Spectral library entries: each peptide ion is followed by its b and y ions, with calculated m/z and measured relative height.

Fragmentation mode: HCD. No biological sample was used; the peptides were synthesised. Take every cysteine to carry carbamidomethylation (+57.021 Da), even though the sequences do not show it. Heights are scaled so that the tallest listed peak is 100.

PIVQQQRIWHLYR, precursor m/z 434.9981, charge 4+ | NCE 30
moz 175.119 relInt 18 assignment y1 / moz 211.144 relInt 18 assignment b2 / moz 226.137 relInt 1 assignment y3(2+) / moz 294.666 relInt 9 assignment y4(2+) /
moz 310.213 relInt 3 assignment b3 / moz 338.182 relInt 20 assignment y2 / moz 387.706 relInt 1 assignment y5(2+) / moz 425.748 relInt 8 assignment b7(2+) /
moz 429.575 relInt 5 assignment b10(3+) / moz 433.907 relInt 2 assignment y9(3+) / moz 438.271 relInt 1 assignment b4 / moz 444.248 relInt 2 assignment y6(2+) /
moz 451.266 relInt 36 assignment y3 / moz 476.593 relInt 8 assignment y10(3+) / moz 482.290 relInt 3 assignment b8(2+) / moz 509.616 relInt 37 assignment y11(3+) /
moz 522.299 relInt 5 assignment y7(2+) / moz 547.311 relInt 18 assignment y12(3+) / moz 575.330 relInt 2 assignment b9(2+) / moz 586.328 relInt 16 assignment y8(2+) /
moz 588.325 relInt 19 assignment y4 / moz 643.859 relInt 2 assignment b10(2+) / moz 650.357 relInt 59 assignment y9(2+) / moz 700.401 relInt 1 assignment b11(2+) /
moz 714.386 relInt 100 assignment y10(2+) / moz 763.921 relInt 37 assignment y11(2+) / moz 774.405 relInt 7 assignment y5 / moz 887.489 relInt 3 assignment y6 /
moz 963.573 relInt 2 assignment b8 / moz 1149.653 relInt 1 assignment b9

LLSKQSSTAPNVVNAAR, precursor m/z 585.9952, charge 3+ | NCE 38
moz 175.119 relInt 23 assignment y1 / moz 227.175 relInt 15 assignment b2 / moz 246.156 relInt 5 assignment y2 / moz 314.207 relInt 2 assignment b3 /
moz 317.193 relInt 12 assignment y3 / moz 420.738 relInt 21 assignment y8(2+) / moz 431.236 relInt 67 assignment y4 / moz 442.302 relInt 1 assignment b4 /
moz 530.305 relInt 100 assignment y5 / moz 570.361 relInt 6 assignment b5 / moz 629.373 relInt 55 assignment y6 / moz 657.393 relInt 4 assignment b6 /
moz 743.416 relInt 73 assignment y7 / moz 744.425 relInt 27 assignment b7 / moz 791.433 relInt 1 assignment b16(2+) / moz 840.469 relInt 86 assignment y8 /
moz 845.473 relInt 5 assignment b8 / moz 911.506 relInt 6 assignment y9 / moz 916.510 relInt 10 assignment b9 / moz 1012.553 relInt 3 assignment y10 /
moz 1013.563 relInt 2 assignment b10 / moz 1099.585 relInt 1 assignment y11 / moz 1127.605 relInt 1 assignment b11 / moz 1186.617 relInt 4 assignment y12 /
moz 1314.676 relInt 1 assignment y13

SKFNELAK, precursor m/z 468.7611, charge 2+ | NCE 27
moz 147.113 relInt 11 assignment y1 / moz 216.134 relInt 25 assignment b2 / moz 218.150 relInt 9 assignment y2 / moz 303.648 relInt 1 assignment b5(2+) /
moz 331.234 relInt 6 assignment y3 / moz 360.190 relInt 1 assignment b6(2+) / moz 363.203 relInt 5 assignment b3 / moz 425.245 relInt 15 assignment y7(2+) /
moz 477.246 relInt 1 assignment b4 / moz 574.320 relInt 15 assignment y5 / moz 606.288 relInt 3 assignment b5 / moz 719.372 relInt 4 assignment b6 /
moz 721.388 relInt 100 assignment y6 / moz 790.409 relInt 5 assignment b7 / moz 849.483 relInt 1 assignment y7

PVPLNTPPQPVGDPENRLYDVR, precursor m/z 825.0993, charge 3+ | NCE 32
moz 175.119 relInt 12 assignment y1 / moz 197.128 relInt 13 assignment b2 / moz 274.187 relInt 100 assignment y2 / moz 294.181 relInt 4 assignment b3 /
moz 389.214 relInt 3 assignment y3 / moz 468.257 relInt 2 assignment y7(2+) / moz 581.304 relInt 42 assignment y9(2+) / moz 622.356 relInt 3 assignment b6 /
moz 665.362 relInt 3 assignment y5 / moz 667.328 relInt 4 assignment y11(2+) / moz 765.389 relInt 15 assignment y13(2+) / moz 877.945 relInt 18 assignment y15(2+) /
moz 926.471 relInt 66 assignment y16(2+) / moz 976.995 relInt 12 assignment y17(2+) / moz 1034.016 relInt 19 assignment y18(2+) / moz 1090.558 relInt 8 assignment y19(2+) /
moz 1139.085 relInt 14 assignment y20(2+) / moz 1161.601 relInt 21 assignment y9

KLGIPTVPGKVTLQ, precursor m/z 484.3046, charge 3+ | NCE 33
moz 147.076 relInt 48 assignment y1 / moz 242.186 relInt 4 assignment b2 / moz 255.176 relInt 2 assignment b5(2+) / moz 260.160 relInt 8 assignment y2 /
moz 299.208 relInt 1 assignment b3 / moz 305.700 relInt 3 assignment b6(2+) / moz 361.208 relInt 2 assignment y3 / moz 371.727 relInt 100 assignment y7(2+) /
moz 412.292 relInt 41 assignment b4 / moz 460.277 relInt 2 assignment y4 / moz 509.345 relInt 4 assignment b5 / moz 588.372 relInt 3 assignment y5 /
moz 596.377 relInt 44 assignment b12(2+) / moz 610.392 relInt 58 assignment b6 / moz 645.393 relInt 12 assignment y6 / moz 709.461 relInt 24 assignment b7 /
moz 742.446 relInt 65 assignment y7 / moz 841.514 relInt 1 assignment y8

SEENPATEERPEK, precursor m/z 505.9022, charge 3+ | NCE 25
moz 147.113 relInt 8 assignment y1 / moz 217.082 relInt 43 assignment b2 / moz 346.124 relInt 9 assignment b3 / moz 444.725 relInt 3 assignment y7(2+) /
moz 480.243 relInt 11 assignment y8(2+) / moz 528.770 relInt 62 assignment y9(2+) / moz 585.791 relInt 31 assignment y10(2+) / moz 650.312 relInt 100 assignment y11(2+) /
moz 714.834 relInt 10 assignment y12(2+) / moz 888.442 relInt 5 assignment y7

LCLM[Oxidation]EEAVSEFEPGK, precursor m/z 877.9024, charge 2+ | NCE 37
moz 147.113 relInt 11 assignment y1 / moz 204.134 relInt 27 assignment y2 / moz 274.122 relInt 38 assignment b2 / moz 301.187 relInt 100 assignment y3 /
moz 387.206 relInt 10 assignment b3 / moz 430.230 relInt 3 assignment y4 / moz 534.241 relInt 4 assignment b4 / moz 577.298 relInt 7 assignment y5 /
moz 663.284 relInt 3 assignment b5 / moz 706.341 relInt 4 assignment y6 / moz 793.373 relInt 12 assignment y7 / moz 892.441 relInt 5 assignment y8 /
moz 963.478 relInt 6 assignment y9 / moz 1221.563 relInt 4 assignment y11

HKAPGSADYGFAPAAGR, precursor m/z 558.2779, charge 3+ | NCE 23
moz 232.140 relInt 2 assignment y2 / moz 236.137 relInt 32 assignment y5(2+) / moz 266.161 relInt 2 assignment b2 / moz 271.656 relInt 9 assignment y6(2+) /
moz 303.178 relInt 2 assignment y3 / moz 325.174 relInt 3 assignment b7(2+) / moz 337.198 relInt 2 assignment b3 / moz 345.190 relInt 3 assignment y7(2+) /
moz 374.215 relInt 3 assignment y4 / moz 382.688 relInt 28 assignment b8(2+) / moz 464.220 relInt 37 assignment b9(2+) / moz 471.267 relInt 100 assignment y5 /
moz 491.272 relInt 1 assignment b5 / moz 492.730 relInt 25 assignment b10(2+) / moz 542.305 relInt 45 assignment y6 / moz 548.265 relInt 1 assignment y11(2+) /
moz 566.265 relInt 40 assignment b11(2+) / moz 578.305 relInt 2 assignment b6 / moz 601.783 relInt 67 assignment b12(2+) / moz 649.342 relInt 4 assignment b7 /
moz 668.818 relInt 1 assignment y14(2+) / moz 685.828 relInt 1 assignment b14(2+) / moz 689.373 relInt 24 assignment y7 / moz 704.336 relInt 2 assignment y15(2+) /
moz 721.347 relInt 1 assignment b15(2+) / moz 746.394 relInt 50 assignment y8 / moz 764.369 relInt 11 assignment b8 / moz 768.384 relInt 1 assignment y16(2+) /
moz 909.458 relInt 9 assignment y9 / moz 927.432 relInt 5 assignment b9 / moz 984.453 relInt 9 assignment b10 / moz 1024.485 relInt 3 assignment y10 /
moz 1131.522 relInt 3 assignment b11 / moz 1202.559 relInt 6 assignment b12

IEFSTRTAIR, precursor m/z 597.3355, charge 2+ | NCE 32
moz 175.119 relInt 63 assignment y1 / moz 243.134 relInt 39 assignment b2 / moz 288.203 relInt 5 assignment y2 / moz 359.240 relInt 3 assignment y3 /
moz 390.202 relInt 3 assignment b3 / moz 402.738 relInt 3 assignment y7(2+) / moz 460.288 relInt 8 assignment y4 / moz 476.272 relInt 100 assignment y8(2+) /
moz 540.793 relInt 11 assignment y9(2+) / moz 734.383 relInt 6 assignment b6 / moz 804.469 relInt 3 assignment y7 / moz 835.431 relInt 3 assignment b7 /
moz 906.468 relInt 8 assignment b8 / moz 951.537 relInt 5 assignment y8 / moz 1019.552 relInt 28 assignment b9

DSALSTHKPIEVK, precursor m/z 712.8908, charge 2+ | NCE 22
moz 147.113 relInt 26 assignment y1 / moz 203.066 relInt 4 assignment b2 / moz 246.181 relInt 98 assignment y2 / moz 274.103 relInt 41 assignment b3 /
moz 375.224 relInt 13 assignment y3 / moz 387.187 relInt 21 assignment b4 / moz 474.219 relInt 11 assignment b5 / moz 476.285 relInt 4 assignment y8(2+) /
moz 519.801 relInt 24 assignment y9(2+) / moz 525.783 relInt 3 assignment b10(2+) / moz 576.343 relInt 28 assignment y10(2+) / moz 585.361 relInt 63 assignment y5 /
moz 590.304 relInt 18 assignment b11(2+) / moz 611.861 relInt 23 assignment y11(2+) / moz 639.838 relInt 100 assignment b12(2+) / moz 655.377 relInt 89 assignment y12(2+) /
moz 840.421 relInt 48 assignment b8 / moz 850.515 relInt 26 assignment y7 / moz 951.562 relInt 19 assignment y8 / moz 1038.594 relInt 37 assignment y9 /
moz 1050.558 relInt 11 assignment b10 / moz 1151.678 relInt 7 assignment y10 / moz 1179.600 relInt 58 assignment b11 / moz 1278.669 relInt 19 assignment b12

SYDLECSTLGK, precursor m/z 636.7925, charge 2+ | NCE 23
moz 147.113 relInt 5 assignment y1 / moz 204.134 relInt 19 assignment y2 / moz 251.103 relInt 35 assignment b2 / moz 317.218 relInt 8 assignment y3 /
moz 366.130 relInt 54 assignment b3 / moz 418.266 relInt 6 assignment y4 / moz 479.214 relInt 11 assignment b4 / moz 505.298 relInt 13 assignment y5 /
moz 511.745 relInt 5 assignment y9(2+) / moz 593.276 relInt 7 assignment y10(2+) / moz 608.256 relInt 9 assignment b5 / moz 665.329 relInt 33 assignment y6 /
moz 768.287 relInt 3 assignment b6 / moz 794.371 relInt 55 assignment y7 / moz 907.455 relInt 32 assignment y8 / moz 956.367 relInt 2 assignment b8 /
moz 1022.482 relInt 100 assignment y9 / moz 1069.451 relInt 2 assignment b9

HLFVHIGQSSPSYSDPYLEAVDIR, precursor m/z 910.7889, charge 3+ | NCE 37
moz 175.119 relInt 17 assignment y1 / moz 251.150 relInt 33 assignment b2 / moz 288.203 relInt 100 assignment y2 / moz 317.677 relInt 10 assignment b5(2+) /
moz 398.219 relInt 11 assignment b3 / moz 402.729 relInt 5 assignment b7(2+) / moz 403.230 relInt 7 assignment y3 / moz 408.235 relInt 1 assignment y7(2+) /
moz 466.759 relInt 7 assignment b8(2+) / moz 497.287 relInt 23 assignment b4 / moz 502.298 relInt 3 assignment y4 / moz 510.275 relInt 4 assignment b9(2+) /
moz 538.293 relInt 3 assignment y9(2+) / moz 553.791 relInt 3 assignment b10(2+) / moz 573.336 relInt 16 assignment y5 / moz 634.346 relInt 21 assignment b5 /
moz 645.833 relInt 2 assignment b12(2+) / moz 702.378 relInt 18 assignment y6 / moz 747.430 relInt 12 assignment b6 / moz 804.452 relInt 4 assignment b7 /
moz 815.462 relInt 17 assignment y7 / moz 828.394 relInt 2 assignment b15(2+) / moz 932.510 relInt 5 assignment b8 / moz 978.525 relInt 11 assignment y8 /
moz 1019.542 relInt 3 assignment b9 / moz 1075.578 relInt 65 assignment y9 / moz 1106.574 relInt 3 assignment b10 / moz 1117.540 relInt 1 assignment y20(2+) /
moz 1190.605 relInt 5 assignment y10 / moz 1277.637 relInt 7 assignment y11 / moz 1278.624 relInt 4 assignment b23(2+) / moz 1290.659 relInt 1 assignment b12 /
moz 1440.701 relInt 3 assignment y12 / moz 1527.733 relInt 2 assignment y13 / moz 1624.785 relInt 3 assignment y14 / moz 1655.781 relInt 1 assignment b15

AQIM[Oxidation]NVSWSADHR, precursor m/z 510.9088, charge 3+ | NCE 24
moz 156.593 relInt 1 assignment y2(2+) / moz 175.119 relInt 3 assignment y1 / moz 200.103 relInt 45 assignment b2 / moz 214.106 relInt 1 assignment y3(2+) /
moz 249.625 relInt 2 assignment y4(2+) / moz 293.141 relInt 6 assignment y5(2+) / moz 312.178 relInt 14 assignment y2 / moz 313.187 relInt 5 assignment b3 /
moz 386.180 relInt 7 assignment y6(2+) / moz 427.205 relInt 5 assignment y3 / moz 429.696 relInt 8 assignment y7(2+) / moz 460.222 relInt 4 assignment b4 /
moz 479.230 relInt 2 assignment y8(2+) / moz 498.242 relInt 11 assignment y4 / moz 536.252 relInt 8 assignment y9(2+) / moz 574.265 relInt 4 assignment b5 /
moz 585.274 relInt 27 assignment y5 / moz 609.770 relInt 33 assignment y10(2+) / moz 666.312 relInt 100 assignment y11(2+) / moz 673.334 relInt 5 assignment b6 /
moz 678.804 relInt 1 assignment b12(2+) / moz 730.341 relInt 2 assignment y12(2+) / moz 760.366 relInt 4 assignment b7 / moz 771.353 relInt 13 assignment y6 /
moz 858.385 relInt 16 assignment y7 / moz 946.445 relInt 1 assignment b8 / moz 957.454 relInt 1 assignment y8 / moz 1071.497 relInt 4 assignment y9 /
moz 1219.541 relInt 1 assignment b11